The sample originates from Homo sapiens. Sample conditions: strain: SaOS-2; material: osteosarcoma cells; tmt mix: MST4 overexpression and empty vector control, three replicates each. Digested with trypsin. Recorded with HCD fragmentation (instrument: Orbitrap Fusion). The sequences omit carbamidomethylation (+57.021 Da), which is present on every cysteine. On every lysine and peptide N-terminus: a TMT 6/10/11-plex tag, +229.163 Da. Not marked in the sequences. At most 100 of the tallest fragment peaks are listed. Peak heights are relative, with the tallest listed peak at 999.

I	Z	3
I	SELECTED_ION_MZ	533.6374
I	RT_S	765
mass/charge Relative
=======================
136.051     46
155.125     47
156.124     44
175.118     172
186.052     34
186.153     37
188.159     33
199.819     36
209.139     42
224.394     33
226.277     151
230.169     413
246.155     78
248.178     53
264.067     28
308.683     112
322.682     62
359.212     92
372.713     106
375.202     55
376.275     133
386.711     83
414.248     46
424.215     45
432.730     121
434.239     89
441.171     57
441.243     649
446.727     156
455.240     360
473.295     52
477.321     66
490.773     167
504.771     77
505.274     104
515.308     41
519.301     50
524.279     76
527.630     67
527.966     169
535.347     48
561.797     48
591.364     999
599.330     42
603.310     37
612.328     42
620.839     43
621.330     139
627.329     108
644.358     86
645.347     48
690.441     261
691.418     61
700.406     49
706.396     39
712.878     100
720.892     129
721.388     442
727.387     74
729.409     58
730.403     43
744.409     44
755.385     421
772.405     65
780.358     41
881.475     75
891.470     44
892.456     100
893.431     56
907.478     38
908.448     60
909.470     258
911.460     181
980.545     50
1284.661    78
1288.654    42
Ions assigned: 376.275 y1; 477.321 y2; 591.364 y4; 690.441 y5; 414.248 y6^2; 359.212 b1; 515.308 b2; 644.358 b3; 322.682 b3^2; 772.405 b4; 386.711 b4^2; 909.470 b5; 455.240 b5^2; 504.771 b6^2; 561.797 b8^2; 612.328 b9^2; 627.329 b3-17; 755.385 b4-17; 891.470 b5-18; 892.456 b5-17; 446.727 b5-17^2; 524.279 b7-18^2; 603.310 b9-18^2; 881.475 a5; 527.630 prec-18^3; 527.966 prec-17^3; 230.169 tag ion
Match: EREQHVGGTK [0.99]
Modified residues: only the fixed ones | Elemental formula: C62[13C]8H117N19[15N]2O21 | Explained intensity: 50% | Bond coverage: 8 of 9 | Neutral mass: 1597.890 Da